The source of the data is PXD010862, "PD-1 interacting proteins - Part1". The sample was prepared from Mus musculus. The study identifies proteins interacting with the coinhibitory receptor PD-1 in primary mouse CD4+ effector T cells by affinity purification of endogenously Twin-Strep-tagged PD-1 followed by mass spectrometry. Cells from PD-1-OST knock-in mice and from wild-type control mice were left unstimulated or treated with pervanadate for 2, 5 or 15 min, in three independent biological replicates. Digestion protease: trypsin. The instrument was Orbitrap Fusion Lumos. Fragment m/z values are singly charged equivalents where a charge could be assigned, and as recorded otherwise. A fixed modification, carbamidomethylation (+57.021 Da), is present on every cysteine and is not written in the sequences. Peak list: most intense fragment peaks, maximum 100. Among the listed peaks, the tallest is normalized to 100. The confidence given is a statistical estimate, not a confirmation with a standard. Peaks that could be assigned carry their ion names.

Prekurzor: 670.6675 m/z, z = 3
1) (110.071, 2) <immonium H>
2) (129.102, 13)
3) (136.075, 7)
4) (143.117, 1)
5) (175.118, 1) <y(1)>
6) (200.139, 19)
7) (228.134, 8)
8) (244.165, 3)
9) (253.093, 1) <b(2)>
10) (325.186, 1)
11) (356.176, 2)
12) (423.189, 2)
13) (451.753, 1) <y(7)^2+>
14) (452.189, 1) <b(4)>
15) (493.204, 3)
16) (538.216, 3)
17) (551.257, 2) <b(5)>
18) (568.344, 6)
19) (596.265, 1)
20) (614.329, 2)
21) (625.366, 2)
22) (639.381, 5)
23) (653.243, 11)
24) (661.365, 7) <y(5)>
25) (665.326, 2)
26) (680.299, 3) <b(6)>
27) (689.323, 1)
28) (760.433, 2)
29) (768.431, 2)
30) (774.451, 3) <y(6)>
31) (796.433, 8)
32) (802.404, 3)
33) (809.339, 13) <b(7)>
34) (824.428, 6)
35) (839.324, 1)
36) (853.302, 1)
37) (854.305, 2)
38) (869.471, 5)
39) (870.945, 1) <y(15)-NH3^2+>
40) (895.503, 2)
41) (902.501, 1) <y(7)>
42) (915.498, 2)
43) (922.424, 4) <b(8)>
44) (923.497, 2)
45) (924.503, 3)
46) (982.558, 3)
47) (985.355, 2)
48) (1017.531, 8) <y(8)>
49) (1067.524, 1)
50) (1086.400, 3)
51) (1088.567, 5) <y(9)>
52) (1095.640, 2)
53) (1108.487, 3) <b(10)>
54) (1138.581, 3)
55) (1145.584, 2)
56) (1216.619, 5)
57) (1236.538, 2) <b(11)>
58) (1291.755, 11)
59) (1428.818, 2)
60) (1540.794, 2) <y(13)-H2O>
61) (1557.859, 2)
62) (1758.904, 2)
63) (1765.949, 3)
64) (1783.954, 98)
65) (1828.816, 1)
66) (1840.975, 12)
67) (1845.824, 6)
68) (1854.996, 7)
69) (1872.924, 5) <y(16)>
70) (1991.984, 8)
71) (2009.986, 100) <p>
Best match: HS[Formyl]QAVEELADQLEQTKR
Estimated probability: 0.40
Measured neutral mass: 2008.981 Da